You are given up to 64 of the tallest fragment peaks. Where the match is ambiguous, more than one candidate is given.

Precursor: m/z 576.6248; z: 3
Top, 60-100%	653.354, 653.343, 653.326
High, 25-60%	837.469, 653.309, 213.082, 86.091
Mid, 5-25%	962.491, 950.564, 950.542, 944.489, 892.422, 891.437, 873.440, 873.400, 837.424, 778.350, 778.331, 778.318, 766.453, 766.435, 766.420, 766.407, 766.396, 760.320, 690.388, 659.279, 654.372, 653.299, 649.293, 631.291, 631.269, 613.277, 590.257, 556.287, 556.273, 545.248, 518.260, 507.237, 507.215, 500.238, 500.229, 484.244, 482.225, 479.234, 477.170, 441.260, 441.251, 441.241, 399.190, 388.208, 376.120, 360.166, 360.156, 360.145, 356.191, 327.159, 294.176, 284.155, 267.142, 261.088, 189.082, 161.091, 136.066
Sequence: TSITDMELALPDFFK
Conf.: high, 99%
Mods: none; Chemical formula: C79H122N16O25S; Calculated mass: 1726.8488 Da; Precursor mass error: +2.2 ppm; Explained intensity: 26%; From protein: Cartilage-associated protein (CRTAP, O75718); Protein positions: 224-238; Neutral mass: 1726.853 Da
Fragment matches: [(294.176, "y2"), (441.251, "y3"), (556.273, "y4"), (653.326, "y5"), (766.407, "y6"), (950.542, "y8"), (649.293, "b6"), (778.331, "b7"), (284.155, "b3-H2O"), (500.238, "b5-H2O"), (631.269, "b6-H2O"), (760.320, "b7-H2O"), (873.400, "b8-H2O"), (161.091, "a2"), (360.156, "internal PDF"), (376.120, "internal DME")]

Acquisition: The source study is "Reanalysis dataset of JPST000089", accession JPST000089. Species: Homo sapiens. Conditions of this sample: strain: TIG-120; material: dermal fibroblast cells. Protease for the digest: trypsin. The instrument in this experiment was TripleTOF 5600.